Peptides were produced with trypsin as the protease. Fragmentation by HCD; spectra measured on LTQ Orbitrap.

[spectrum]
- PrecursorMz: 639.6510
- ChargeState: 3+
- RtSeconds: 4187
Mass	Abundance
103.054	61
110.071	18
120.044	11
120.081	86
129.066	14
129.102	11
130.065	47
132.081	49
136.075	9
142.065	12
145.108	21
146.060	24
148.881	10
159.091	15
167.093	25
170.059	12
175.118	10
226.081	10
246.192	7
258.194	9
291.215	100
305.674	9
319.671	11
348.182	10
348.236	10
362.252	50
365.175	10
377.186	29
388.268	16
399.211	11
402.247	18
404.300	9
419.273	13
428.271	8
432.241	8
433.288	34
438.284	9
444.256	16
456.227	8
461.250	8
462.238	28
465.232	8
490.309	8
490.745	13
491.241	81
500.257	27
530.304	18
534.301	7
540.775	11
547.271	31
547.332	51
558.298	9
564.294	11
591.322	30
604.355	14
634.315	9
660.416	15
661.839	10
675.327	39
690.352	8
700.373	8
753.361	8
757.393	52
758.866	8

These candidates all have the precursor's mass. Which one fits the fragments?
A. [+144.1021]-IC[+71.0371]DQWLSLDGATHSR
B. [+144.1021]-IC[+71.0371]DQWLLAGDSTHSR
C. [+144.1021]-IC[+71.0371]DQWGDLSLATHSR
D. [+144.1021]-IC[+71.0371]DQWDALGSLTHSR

Answer: D

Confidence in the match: very likely
Marked peaks:
110.071 → imm H
145.108 → intact tag
159.091 → imm W
175.118 → y1
258.194 → b1
399.211 → y3
432.241 → b2
500.257 → y4
547.271 → b3
675.327 → b4
700.373 → y6
757.393 → y7